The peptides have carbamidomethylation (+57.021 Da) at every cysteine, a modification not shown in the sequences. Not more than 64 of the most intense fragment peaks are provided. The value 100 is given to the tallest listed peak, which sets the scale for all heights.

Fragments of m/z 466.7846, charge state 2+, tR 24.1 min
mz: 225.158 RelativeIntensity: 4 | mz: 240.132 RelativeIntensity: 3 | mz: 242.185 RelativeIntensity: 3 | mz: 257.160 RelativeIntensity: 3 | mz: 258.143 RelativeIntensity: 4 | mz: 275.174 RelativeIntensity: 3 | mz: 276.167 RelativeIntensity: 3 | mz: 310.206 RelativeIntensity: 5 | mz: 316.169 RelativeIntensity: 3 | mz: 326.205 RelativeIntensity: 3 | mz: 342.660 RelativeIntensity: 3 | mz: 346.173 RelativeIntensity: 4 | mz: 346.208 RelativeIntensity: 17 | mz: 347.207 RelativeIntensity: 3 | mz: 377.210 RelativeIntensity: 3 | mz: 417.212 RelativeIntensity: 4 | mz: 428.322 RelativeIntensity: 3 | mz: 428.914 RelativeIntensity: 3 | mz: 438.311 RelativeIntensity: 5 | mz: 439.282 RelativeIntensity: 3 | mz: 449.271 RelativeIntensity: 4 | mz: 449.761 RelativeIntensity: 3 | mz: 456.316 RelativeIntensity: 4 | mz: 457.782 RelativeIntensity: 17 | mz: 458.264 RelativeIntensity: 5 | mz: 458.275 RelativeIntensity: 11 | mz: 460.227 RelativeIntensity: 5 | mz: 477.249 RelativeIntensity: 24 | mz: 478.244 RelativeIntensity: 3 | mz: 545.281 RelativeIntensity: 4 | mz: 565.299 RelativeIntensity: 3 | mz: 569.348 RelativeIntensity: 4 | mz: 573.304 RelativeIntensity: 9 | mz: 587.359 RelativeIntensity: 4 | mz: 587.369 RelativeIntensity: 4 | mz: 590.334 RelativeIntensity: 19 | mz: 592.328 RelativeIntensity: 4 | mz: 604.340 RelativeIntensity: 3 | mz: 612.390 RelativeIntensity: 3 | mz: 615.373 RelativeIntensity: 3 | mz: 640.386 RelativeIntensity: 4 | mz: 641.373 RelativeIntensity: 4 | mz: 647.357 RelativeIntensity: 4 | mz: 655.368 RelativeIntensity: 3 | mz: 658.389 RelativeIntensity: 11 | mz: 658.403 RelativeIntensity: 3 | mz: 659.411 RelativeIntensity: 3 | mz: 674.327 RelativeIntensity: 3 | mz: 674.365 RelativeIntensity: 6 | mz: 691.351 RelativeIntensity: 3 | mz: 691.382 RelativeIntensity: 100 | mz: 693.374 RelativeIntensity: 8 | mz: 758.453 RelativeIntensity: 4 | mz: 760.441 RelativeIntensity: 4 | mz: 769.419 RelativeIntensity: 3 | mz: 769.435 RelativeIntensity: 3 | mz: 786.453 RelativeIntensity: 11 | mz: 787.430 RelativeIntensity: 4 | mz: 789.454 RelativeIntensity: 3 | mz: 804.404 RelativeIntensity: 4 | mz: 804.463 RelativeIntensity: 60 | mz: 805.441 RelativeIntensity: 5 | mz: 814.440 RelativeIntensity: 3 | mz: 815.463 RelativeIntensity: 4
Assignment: KLTIMAQK
Assignment confidence: 0.99
Other candidates: nothing close
Calculated monoisotopic mass: 931.5525 Da
Precursor error: +2.3 ppm
Bond coverage: 7 of 7
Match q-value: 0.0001
Interpreted peaks:
225.158 b2-NH3
242.185 b2
257.160 y2-H2O
258.143 y2-NH3
275.174 y2
316.169 IMA internal
326.205 b3-NH3
346.208 y3
428.322 a4
438.311 b4-H2O
456.316 b4
457.782 precursor-H2O 2+
458.275 precursor-NH3 2+
460.227 y4-NH3
477.249 y4
569.348 b5-H2O
573.304 y5-NH3
587.359 b5
590.334 y5
640.386 b6-H2O
641.373 b6-NH3
658.389 b6
691.382 y6
758.453 a7
769.435 b7-NH3
786.453 b7
787.430 y7-NH3
804.463 y7

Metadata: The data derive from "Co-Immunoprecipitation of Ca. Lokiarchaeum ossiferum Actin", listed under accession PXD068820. Sample species: Candidatus Lokiarchaeum ossiferum. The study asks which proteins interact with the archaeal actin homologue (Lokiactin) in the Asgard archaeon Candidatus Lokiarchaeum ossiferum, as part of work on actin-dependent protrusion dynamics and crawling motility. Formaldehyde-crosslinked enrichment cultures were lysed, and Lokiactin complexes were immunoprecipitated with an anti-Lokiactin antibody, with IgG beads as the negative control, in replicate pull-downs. Experimental condition: material: formaldehyde-crosslinked cell lysate; treatment: anti-Lokiactin antibody pull-down; extract: immunoprecipitation, on-bead digest. The digestion used trypsin. For these measurements the instrument was timsTOF HT.